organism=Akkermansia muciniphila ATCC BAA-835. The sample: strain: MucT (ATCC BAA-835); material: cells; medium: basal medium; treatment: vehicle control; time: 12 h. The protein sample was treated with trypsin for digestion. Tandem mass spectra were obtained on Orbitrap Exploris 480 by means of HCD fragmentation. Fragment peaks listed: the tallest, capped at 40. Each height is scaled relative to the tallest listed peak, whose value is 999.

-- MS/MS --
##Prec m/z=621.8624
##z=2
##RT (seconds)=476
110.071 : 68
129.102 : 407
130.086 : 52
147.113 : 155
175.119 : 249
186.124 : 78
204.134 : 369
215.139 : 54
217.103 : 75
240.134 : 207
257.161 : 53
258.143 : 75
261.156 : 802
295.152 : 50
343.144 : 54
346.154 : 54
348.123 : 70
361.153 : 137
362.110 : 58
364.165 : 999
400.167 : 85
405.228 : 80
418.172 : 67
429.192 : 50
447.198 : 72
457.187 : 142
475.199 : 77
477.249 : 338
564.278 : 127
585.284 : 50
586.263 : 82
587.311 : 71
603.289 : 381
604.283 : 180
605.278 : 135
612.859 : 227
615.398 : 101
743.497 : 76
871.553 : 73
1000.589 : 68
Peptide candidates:
* ELEQKAQIKR, 0.90
Modified residues: none | Formula: C53H95N17O17 | Share of listed intensity explained: 13% | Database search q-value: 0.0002 | From protein: Outer membrane chaperone Skp (OmpH) (Amuc_0405, B2UND1) | Position in protein: 92-101 | Species: Akkermansia muciniphila | Measured neutral mass: 1241.710 Da | Order not shown by the fragments: E1-L2, A6-K9
Fragment annotation:
175.119,y(1)
215.139,a(2)
612.859,precursor-H2O++
615.398,y(5)
743.497,y(6)
871.553,y(7)
1000.589,y(8)